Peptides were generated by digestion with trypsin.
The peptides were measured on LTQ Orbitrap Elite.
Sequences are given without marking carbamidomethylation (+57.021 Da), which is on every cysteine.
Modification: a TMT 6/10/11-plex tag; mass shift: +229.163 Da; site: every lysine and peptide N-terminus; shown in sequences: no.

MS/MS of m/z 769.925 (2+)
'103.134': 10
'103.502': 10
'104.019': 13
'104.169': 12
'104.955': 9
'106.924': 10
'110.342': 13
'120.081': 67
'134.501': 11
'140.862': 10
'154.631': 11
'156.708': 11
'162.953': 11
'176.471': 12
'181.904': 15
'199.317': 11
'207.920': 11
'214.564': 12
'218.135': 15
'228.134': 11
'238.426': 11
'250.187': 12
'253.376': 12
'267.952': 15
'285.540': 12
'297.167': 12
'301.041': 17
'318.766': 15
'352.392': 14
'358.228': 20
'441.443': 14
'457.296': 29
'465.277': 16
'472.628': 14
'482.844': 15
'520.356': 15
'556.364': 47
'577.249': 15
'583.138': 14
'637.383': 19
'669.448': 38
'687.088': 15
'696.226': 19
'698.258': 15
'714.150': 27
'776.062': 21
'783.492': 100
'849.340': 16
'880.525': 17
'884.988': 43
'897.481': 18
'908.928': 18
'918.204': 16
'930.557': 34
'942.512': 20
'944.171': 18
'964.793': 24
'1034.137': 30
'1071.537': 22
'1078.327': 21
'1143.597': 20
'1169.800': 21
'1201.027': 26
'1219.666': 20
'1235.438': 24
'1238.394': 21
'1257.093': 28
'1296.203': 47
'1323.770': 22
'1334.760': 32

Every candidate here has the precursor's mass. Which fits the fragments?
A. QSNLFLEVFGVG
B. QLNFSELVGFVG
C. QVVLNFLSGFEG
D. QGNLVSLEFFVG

C fits best. Matching b and y ions: 1 for A, 1 for B, 7 for C and 2 for D.

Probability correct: 0.99
Assigned peaks:
- Imm-F, 120.08
- b1, 358.23
- b2, 457.30
- b3, 556.36
- b4, 669.45
- b5, 783.49
- b6, 930.56
- b10, 1334.76